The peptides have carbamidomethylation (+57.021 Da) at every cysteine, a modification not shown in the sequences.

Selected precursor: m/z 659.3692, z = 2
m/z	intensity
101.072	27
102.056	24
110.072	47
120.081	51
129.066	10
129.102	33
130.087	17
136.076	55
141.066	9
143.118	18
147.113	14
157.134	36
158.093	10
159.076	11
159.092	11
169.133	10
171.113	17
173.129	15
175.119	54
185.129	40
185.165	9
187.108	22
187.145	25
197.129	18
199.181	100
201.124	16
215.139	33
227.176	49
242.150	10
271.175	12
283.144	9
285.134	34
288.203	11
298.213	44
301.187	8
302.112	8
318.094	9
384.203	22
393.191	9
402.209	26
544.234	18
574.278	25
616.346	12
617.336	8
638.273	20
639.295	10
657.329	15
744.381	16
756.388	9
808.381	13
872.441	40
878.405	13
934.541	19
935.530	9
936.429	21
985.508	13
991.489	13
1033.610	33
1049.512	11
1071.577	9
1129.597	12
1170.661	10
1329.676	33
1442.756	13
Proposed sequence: FHVLEYLQLR
How sure: 98%
PTMs: none
Formula: C63H96N16O15
Calculated monoisotopic mass: 1316.7241 Da
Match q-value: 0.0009
Source protein: Sodium stibogluconate resistance protein (Tb07.27E10.660, Q57ZF5)
Species: Trypanosoma brucei
Peptide ends: one end was not made by the enzyme
Residues whose order the peaks leave open: L4-Q8
Annotation:
m/z 101.072: imm(Q)
m/z 102.056: imm(E)
m/z 110.072: imm(H)
m/z 120.081: imm(F)
m/z 136.076: imm(Y)
m/z 158.093: y1-NH3
m/z 175.119: y1
m/z 271.175: y2-NH3
m/z 285.134: b2
m/z 288.203: y2
m/z 384.203: b3
m/z 934.541: y7
m/z 1033.610: y8
m/z 1170.661: y9

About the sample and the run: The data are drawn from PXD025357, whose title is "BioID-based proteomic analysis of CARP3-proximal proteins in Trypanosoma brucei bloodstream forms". Derived from Trypanosoma brucei. Recorded for this sample: material: cells; time: bloodstream form. Digestion enzyme: trypsin. Instrument of acquisition: Q Exactive. Note that fragments of known charge are reported as if singly charged.